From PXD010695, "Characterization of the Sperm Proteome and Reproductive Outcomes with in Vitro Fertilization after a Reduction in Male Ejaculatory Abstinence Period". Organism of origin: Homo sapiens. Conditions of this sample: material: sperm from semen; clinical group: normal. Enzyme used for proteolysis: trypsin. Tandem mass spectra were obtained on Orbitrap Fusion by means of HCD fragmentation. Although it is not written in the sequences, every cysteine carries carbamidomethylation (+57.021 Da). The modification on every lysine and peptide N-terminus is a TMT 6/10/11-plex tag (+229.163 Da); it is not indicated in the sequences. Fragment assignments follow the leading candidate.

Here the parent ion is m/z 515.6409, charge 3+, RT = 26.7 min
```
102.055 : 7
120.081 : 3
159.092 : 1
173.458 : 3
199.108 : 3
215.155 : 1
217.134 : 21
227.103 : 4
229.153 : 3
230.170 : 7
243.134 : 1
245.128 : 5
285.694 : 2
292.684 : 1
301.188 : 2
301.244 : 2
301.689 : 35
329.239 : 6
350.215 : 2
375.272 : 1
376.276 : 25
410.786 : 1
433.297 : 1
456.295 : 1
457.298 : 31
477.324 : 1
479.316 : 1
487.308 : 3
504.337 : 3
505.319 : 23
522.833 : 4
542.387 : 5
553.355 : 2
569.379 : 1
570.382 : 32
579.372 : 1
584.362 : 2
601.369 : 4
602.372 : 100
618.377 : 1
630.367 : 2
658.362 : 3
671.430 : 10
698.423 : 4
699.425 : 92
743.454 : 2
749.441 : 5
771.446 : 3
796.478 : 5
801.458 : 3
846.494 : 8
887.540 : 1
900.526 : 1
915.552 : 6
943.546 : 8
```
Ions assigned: 602.37 [y3] | 699.43 [b4] | 301.69 [y3^2+] | 570.38 [b3] | 457.30 [b2] | 376.28 [y1] | 505.32 [y2] | 217.13 [internal PF-28] | 671.43 [a4] | 943.55 [b6] | 846.49 [y5] | 230.17 [cleaved tag] | 102.06 [Imm-E] | 329.24 [b1] | 915.55 [a6] | 542.39 [a3] | 749.44 [y4] | 796.48 [b5] | 245.13 [internal PF] | 227.10 [internal EP] | 199.11 [internal EP-28] | 487.31 [y2-18] | 120.08 [Imm-F] | 301.24 [a1] | 553.36 [b3-17] | 584.36 [y3-18] | 243.13 [internal LE] | 292.68 [y3-18^2+]
Proposed peptides:
#1 VQLEPFPEK (very high, 99%)
PTMs: only the fixed ones | Molecular formula: C67[13C]8H119N13[15N]2O19 | Error: -0.5 ppm | Backbone bonds with an ion: 8 of 8 | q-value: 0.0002 | Protein match: Deoxyguanosine kinase, mitochondrial (DGUOK, Q16854) | Location: 121-129 | Neutral mass: 1543.901 Da | Order taken from the database: none